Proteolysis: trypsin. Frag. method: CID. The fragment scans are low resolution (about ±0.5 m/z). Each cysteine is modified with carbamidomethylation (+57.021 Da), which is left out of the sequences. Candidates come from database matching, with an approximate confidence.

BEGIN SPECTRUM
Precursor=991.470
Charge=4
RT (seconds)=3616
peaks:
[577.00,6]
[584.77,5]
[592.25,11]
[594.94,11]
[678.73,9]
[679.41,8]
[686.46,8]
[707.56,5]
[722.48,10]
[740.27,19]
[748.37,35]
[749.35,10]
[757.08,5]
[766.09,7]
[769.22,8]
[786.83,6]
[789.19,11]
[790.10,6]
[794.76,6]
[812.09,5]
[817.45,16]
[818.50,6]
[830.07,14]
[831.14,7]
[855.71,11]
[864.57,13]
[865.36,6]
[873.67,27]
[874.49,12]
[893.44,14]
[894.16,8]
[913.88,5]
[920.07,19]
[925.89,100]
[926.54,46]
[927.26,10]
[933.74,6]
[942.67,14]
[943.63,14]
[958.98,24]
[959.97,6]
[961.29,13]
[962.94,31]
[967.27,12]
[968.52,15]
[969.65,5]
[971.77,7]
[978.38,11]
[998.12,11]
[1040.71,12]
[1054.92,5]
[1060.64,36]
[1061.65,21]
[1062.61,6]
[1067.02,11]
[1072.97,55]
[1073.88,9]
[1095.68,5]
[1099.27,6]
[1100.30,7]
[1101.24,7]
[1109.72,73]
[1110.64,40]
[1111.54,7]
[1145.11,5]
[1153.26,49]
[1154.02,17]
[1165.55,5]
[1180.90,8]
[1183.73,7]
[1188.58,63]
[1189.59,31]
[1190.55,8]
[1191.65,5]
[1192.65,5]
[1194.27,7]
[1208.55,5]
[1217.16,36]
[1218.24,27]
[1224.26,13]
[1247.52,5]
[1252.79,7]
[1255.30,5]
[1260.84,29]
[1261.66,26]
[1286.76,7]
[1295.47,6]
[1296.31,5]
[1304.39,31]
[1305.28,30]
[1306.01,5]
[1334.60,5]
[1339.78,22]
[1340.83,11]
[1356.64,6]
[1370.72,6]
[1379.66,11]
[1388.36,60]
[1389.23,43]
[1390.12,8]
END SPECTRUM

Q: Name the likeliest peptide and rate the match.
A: KSSSTQEPSQQPASSGASPLSASEGPES(+79.97)PGSSRPSVAGLR
Confidence: 95%

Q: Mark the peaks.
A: 925.89 y29³⁺ or y18²⁺, 1109.72 y22²⁺, 1188.58 b11 or y24²⁺, 1388.36 y29²⁺, 1072.97 y33³⁺, 1153.26 y23²⁺, 1217.16 y25²⁺, 1060.64 b10 or y22-H3PO4²⁺, 748.37 b7, 1304.39 y27²⁺, 1260.84 y26²⁺, 873.67 b18²⁺, 817.45 y16²⁺ or a8, 830.07 b17²⁺, 942.67 y9, 967.27 prec-H3PO4⁴⁺, 594.94 b11²⁺, 789.19 y15²⁺, 978.38 b20²⁺, 855.71 y8, 722.48 b14²⁺, 749.35 b7 M+1, 1183.73 y12, 1194.27 b25²⁺, 1252.79 y13-H3PO4, 1356.64 b13, 1255.30 y27-H3PO4²⁺

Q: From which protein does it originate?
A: ENH isoform 1e (Pdlim5, D9J302), residues 328 to 367.

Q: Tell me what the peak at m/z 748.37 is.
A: The peak at m/z 748.37 is b7: the first 7 residues (KSSSTQE), charge 1+.

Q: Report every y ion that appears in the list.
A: y8, y9, y12, y15, y22, y23, y25, y26, y27, y29 and y33.